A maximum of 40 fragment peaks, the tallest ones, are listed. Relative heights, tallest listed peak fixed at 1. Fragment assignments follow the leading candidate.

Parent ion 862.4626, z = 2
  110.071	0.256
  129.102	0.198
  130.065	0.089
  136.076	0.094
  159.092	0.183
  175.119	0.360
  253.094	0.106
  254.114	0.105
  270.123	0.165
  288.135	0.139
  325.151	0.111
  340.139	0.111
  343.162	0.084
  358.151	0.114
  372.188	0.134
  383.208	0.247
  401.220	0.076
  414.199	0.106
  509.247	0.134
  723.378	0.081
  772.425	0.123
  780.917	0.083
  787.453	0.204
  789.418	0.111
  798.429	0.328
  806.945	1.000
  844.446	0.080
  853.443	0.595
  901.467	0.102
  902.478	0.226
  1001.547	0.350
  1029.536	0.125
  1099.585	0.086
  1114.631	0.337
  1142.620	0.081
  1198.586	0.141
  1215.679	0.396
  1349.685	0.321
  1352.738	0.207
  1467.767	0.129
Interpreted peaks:
175.119: y1
787.453: y7
902.478: y8
1001.547: y9
1114.631: y10
1215.679: y11
1352.738: y12
1467.767: y13
372.188: b3
509.247: b4
723.378: b6
789.418: y14-H2O++
253.094: DH internal
110.071: Imm-H
Best candidate: KQDHTIVDTVLMAPR
Confidence: 99%
Modifications: none | Elemental formula: C74H126N22O23S | Calculated monoisotopic mass: 1722.9087 Da | Error: +1.1 ppm | Explained intensity: 38% | Bond coverage: 8 of 14 | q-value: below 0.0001 | Source protein: Integrin beta-4 (ITGB4, P16144) | Location: 878-892 | Taxon: Homo sapiens | Residues whose order the peaks leave open: K1-Q2, T9-P14

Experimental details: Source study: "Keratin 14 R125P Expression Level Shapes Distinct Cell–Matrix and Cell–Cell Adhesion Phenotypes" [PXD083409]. The material is from Homo sapiens. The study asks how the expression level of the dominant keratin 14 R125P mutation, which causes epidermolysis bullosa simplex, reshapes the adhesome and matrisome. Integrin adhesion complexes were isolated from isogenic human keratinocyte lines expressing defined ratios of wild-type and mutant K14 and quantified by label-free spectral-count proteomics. Experimental condition: material: integrin adhesion complexes from keratinocytes; time: 72 h culture; extract: DTBP-crosslinked integrin adhesion complex isolation, in-gel trypsin digestion. Digestion enzyme: trypsin. The data come from Q Exactive HF.